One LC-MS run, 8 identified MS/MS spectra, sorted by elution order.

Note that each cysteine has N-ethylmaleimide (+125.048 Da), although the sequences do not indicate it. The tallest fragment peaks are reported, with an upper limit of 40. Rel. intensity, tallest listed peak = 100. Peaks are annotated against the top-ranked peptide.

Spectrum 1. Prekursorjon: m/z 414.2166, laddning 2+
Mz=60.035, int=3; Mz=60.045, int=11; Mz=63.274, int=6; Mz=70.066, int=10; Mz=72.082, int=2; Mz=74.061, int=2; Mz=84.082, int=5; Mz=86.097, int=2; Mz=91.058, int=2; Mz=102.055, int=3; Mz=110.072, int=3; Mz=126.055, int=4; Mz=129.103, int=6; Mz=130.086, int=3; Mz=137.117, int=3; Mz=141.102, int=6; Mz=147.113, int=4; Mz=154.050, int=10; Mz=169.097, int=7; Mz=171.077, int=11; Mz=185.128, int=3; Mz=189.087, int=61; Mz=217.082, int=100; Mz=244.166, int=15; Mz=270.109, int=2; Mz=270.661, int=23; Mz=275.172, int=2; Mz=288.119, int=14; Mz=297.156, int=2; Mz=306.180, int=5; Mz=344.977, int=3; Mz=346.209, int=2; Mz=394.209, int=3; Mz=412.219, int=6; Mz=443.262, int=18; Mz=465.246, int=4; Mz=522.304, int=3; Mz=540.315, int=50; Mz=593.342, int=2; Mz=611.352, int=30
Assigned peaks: 147.113: y1 +K | 275.172: y2 +Q | 346.209: y3 +A | 443.262: y4 +P | 540.315: y5 +P | 270.661: y5++ | 611.352: y6 +A | 306.180: y6++ | 217.082: b2 +SE | 288.119: b3 +A | 129.103: y1-H2O | 130.086: y1-NH3 | 270.109: b3-H2O | 60.045: a1 | 189.087: a2 | 141.102: int AP-CO | 169.097: int AP | 297.156: int PAQ | 394.209: int PPAQ | 70.066: immonium P | 84.082: immonium K-NH3 | 102.055: immonium E
Assignment: SEAPPAQK, firm, 99%
Elemental formula: C35H58N10O13
Cleavages seen: 6 of 7
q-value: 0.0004
Neutral mass: 826.419 Da

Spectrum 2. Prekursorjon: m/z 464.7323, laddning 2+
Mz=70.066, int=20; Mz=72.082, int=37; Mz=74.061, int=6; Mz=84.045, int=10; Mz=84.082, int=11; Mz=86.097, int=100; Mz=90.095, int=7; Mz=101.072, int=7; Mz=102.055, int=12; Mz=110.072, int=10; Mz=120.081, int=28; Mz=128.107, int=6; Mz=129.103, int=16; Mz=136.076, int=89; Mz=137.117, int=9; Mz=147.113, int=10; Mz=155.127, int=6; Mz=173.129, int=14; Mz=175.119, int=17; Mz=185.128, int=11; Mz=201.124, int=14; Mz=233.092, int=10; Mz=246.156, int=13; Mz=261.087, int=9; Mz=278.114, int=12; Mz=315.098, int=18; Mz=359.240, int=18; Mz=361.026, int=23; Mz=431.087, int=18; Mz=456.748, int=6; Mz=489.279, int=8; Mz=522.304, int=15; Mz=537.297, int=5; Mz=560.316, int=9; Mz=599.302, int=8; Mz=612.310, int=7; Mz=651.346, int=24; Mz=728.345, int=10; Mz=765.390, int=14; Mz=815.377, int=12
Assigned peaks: 175.119: y1 +R | 246.156: y2 +A | 359.240: y3 +L | 522.304: y4 +Y | 651.346: y5 +E | 765.390: y6 +N | 278.114: b2 +YN | 261.087: b2-NH3 | 185.128: int LA | 84.045: immonium E-H2O | 86.097: immonium L/I | 102.055: immonium E | 136.076: immonium Y
Assignment: YNEYLAR, firm, 99%
Elemental formula: C42H61N11O13
Cleavages seen: 6 of 6
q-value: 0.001
Neutral mass: 927.450 Da

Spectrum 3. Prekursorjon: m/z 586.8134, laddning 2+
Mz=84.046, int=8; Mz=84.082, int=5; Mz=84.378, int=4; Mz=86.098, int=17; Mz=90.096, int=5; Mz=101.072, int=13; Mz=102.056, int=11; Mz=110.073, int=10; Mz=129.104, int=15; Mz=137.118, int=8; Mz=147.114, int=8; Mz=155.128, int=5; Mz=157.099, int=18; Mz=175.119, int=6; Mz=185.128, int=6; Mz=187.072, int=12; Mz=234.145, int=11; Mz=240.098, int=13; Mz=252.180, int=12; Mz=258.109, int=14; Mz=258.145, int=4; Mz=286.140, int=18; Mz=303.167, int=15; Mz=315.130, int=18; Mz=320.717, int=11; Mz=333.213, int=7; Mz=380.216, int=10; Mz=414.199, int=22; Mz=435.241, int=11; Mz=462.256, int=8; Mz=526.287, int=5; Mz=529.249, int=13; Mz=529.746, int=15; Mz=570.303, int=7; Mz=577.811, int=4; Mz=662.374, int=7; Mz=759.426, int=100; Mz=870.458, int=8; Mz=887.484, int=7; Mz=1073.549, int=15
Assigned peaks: 147.114: y1 +K | 234.145: y2 +S | 333.213: y3 +V | 462.256: y4 +E | 662.374: y6 +SI | 759.426: y7 +P | 380.216: y7++ | 887.484: y8 +Q | 1073.549: y10 +GE | 157.099: b2 +VG | 286.140: b3 +E | 414.199: b4 +Q | 870.458: y8-NH3 | 435.241: y8-H2O++ | 129.104: a2 | 258.145: a3 | 577.811: prec-H2O++ | 187.072: int GE | 240.098: int EQ-H2O | 258.109: int EQ | 315.130: int GEQ | 526.287: int PSIEV | 84.046: immonium E-H2O | 84.082: immonium K-NH3 | 86.098: immonium L/I | 101.072: immonium Q | 102.056: immonium E
Assignment: VGEQPSIEVSK, firm, 99%
Elemental formula: C50H85N13O19
Cleavages seen: 9 of 10
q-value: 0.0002
Neutral mass: 1171.612 Da

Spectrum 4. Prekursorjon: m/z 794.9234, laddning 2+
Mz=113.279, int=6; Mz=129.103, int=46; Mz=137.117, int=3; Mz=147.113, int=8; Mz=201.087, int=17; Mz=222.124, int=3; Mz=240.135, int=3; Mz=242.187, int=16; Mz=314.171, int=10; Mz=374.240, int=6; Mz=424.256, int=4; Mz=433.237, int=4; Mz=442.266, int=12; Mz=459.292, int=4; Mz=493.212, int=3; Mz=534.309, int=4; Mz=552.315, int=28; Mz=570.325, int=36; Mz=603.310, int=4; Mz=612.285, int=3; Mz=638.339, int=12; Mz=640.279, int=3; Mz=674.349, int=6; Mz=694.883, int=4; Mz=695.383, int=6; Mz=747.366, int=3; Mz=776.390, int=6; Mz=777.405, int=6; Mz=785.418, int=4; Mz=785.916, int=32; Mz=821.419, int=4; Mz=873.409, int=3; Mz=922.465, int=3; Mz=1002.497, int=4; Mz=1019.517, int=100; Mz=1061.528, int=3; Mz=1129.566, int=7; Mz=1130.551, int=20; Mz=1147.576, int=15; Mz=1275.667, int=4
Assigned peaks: 147.113: y1 +K | 374.240: y3 +NI | 603.310: y5 +ND | 674.349: y6 +A | 821.419: y7 +F | 922.465: y8 +T | 1019.517: y9 +P | 1147.576: y10 +Q | 1275.667: y11 +K | 638.339: y11++ | 694.883: y12++ +L | 201.087: b2 +EA | 314.171: b3 +L | 442.266: b4 +K | 570.325: b5 +Q | 129.103: y1-H2O | 242.187: y2-H2O | 1002.497: y9-NH3 | 1129.566: y10-H2O | 1130.551: y10-NH3 | 424.256: b4-H2O | 552.315: b5-H2O | 785.916: prec-H2O++ | 695.383: y12++ iso1
Assignment: EALKQPTFANDNIK, firm, 99%
Elemental formula: C70H113N19O23
Cleavages seen: 10 of 13
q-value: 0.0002
Neutral mass: 1587.832 Da

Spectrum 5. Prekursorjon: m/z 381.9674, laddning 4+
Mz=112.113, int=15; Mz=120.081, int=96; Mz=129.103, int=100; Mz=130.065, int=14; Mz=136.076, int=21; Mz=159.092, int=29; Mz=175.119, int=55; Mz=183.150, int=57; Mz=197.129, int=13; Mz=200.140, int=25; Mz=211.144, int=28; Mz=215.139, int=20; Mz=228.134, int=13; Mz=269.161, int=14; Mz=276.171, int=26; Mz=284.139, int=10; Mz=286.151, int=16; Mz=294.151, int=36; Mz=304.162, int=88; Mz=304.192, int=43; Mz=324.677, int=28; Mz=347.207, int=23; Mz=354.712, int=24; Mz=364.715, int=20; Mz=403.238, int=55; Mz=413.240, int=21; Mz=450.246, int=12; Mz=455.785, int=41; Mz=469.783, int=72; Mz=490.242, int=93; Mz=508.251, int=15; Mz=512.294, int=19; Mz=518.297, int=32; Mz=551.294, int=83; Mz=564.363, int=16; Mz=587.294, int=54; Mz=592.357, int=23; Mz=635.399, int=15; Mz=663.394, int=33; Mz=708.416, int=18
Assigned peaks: 175.119: y1 +R | 304.162: y2 +E | 490.242: y3 +W | 587.294: y4 +P | 294.151: y4++ | 276.171: b2 +FK | 347.207: b3 +A | 364.715: b6++ +PQR | 413.240: b7++ +P | 469.783: b8++ +I | 286.151: y2-H2O | 183.150: int PI-CO | 200.140: int KA | 211.144: int PI | 284.139: int PW | 592.357: int PQRPI | 120.081: immonium F | 159.092: immonium W
Assignment: FKAPQRPIPWER, firm, 99%
Elemental formula: C72H109N21O16
Cleavages seen: 8 of 11
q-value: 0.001
Neutral mass: 1523.840 Da

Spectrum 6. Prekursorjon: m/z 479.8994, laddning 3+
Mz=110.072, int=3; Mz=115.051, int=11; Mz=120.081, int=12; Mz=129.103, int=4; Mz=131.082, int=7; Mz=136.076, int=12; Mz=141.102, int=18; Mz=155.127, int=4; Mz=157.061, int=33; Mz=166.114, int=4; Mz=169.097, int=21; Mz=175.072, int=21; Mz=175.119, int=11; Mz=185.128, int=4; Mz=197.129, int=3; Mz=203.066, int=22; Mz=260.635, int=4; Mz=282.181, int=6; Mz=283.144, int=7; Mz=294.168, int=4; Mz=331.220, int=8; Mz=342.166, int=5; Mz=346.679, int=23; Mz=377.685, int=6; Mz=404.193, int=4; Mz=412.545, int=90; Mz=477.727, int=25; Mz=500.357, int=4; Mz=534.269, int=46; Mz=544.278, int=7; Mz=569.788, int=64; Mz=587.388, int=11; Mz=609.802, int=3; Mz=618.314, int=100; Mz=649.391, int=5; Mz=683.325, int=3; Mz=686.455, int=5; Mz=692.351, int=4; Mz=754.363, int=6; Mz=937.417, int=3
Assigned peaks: 175.119: y1 +R | 331.220: y2 +R | 166.114: y2++ | 692.351: y5 +MTE | 346.679: y5++ | 404.193: y6++ +D | 477.727: y7++ +F | 534.269: y8++ +I | 569.788: y9++ +A | 618.314: y10++ +P | 412.545: y10+++ | 203.066: b2 +SD | 937.417: y7-NH3 | 609.802: y10-NH3++ | 175.072: a2 | 141.102: int PA-CO | 169.097: int PA | 185.128: int AI | 282.181: int PAI | 544.278: int PAIFD | 120.081: immonium F
Assignment: SDPAIFDMTERR, firm, 99%
Elemental formula: C60H96N18O21S
Cleavages seen: 8 of 11
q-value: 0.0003
Neutral mass: 1436.676 Da

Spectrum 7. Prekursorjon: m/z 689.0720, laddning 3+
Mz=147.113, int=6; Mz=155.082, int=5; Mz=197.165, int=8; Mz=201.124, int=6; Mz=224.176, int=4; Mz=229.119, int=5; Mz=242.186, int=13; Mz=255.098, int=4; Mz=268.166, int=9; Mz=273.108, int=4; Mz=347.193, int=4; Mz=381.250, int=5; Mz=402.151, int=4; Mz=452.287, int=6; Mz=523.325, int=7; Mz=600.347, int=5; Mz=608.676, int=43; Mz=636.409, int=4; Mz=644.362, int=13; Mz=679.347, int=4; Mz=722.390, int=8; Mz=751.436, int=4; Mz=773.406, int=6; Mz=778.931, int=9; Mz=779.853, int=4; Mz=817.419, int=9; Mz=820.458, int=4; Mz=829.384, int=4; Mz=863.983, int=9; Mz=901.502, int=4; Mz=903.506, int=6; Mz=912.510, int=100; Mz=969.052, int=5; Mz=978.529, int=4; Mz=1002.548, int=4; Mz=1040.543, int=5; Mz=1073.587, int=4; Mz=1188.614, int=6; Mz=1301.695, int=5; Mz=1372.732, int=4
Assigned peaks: 147.113: y1 +K | 347.193: y3 +AE | 644.362: y6 +PSI | 773.406: y7 +E | 901.502: y8 +K | 1002.548: y9 +T | 1073.587: y10 +A | 1188.614: y11 +D | 1301.695: y12 +L | 1372.732: y13 +A | 722.390: y14++ +A | 778.931: y15++ +L | 863.983: y17++ +GL | 912.510: y18++ +P | 608.676: y18+++ | 969.052: y19++ +I | 242.186: b2 +KI | 903.506: y18-H2O++ | 224.176: b2-H2O | 523.325: b11-H2O++ | 751.436: b15-NH3++ | 155.082: int PG | 201.124: int SI | 229.119: int LD | 268.166: int IPG | 381.250: int IPGL | 452.287: int PGLLA
Assignment: KIPGLLAALDATKEPSIAEK, firm, 99%
Elemental formula: C93H161N23O29
Cleavages seen: 15 of 19
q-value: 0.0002
Neutral mass: 2064.194 Da

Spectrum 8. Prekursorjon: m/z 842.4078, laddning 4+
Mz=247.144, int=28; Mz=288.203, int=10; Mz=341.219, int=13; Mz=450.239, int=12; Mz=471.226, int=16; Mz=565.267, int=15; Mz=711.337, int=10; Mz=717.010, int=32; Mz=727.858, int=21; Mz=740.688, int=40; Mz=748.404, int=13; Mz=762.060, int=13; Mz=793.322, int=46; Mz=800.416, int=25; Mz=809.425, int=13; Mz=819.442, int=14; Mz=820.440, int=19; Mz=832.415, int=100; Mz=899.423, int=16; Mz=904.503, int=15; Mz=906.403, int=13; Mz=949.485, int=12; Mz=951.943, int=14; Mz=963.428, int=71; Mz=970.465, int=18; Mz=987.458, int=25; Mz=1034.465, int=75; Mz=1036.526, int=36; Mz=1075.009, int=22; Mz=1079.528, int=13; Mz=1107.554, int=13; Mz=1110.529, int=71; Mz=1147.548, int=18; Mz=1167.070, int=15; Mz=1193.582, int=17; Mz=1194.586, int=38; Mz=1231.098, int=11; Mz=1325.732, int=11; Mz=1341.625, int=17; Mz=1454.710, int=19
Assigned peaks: 450.239: y4 | 565.267: y5 +D | 793.322: y6 +C | 906.403: y7 +L | 963.428: y8 +G | 1034.465: y9 +A | 1147.548: y10 +L | 247.144: b2 +FV | 1075.009: b19++ | 717.010: b19+++ | 1110.529: b20++ +A | 740.688: b20+++ | 1167.070: b21++ +L | 1231.098: b23++ +AG | 970.465: y9-CH4SO | 1193.582: b22-H2O++
Assignment: FVLSELGHADKLHNM(ox)PDNNALAGLCDGM(ox)VK, good, 90%
Elemental formula: C144H228N40O47S3
Cleavages seen: 9 of 29
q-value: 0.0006
Neutral mass: 3365.602 Da

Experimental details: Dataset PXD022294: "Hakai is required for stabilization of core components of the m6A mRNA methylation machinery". The sample is from Drosophila melanogaster. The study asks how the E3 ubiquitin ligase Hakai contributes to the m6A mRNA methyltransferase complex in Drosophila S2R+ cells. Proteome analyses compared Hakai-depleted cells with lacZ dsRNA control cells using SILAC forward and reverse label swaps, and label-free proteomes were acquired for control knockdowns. Conditions of this sample: strain: S2R+; material: cells; silac mix: Hakai knockdown (heavy) vs lacZ control knockdown (light), forward. Digestion protease: trypsin. Tandem mass spectra were obtained on Q Exactive Plus by means of HCD fragmentation.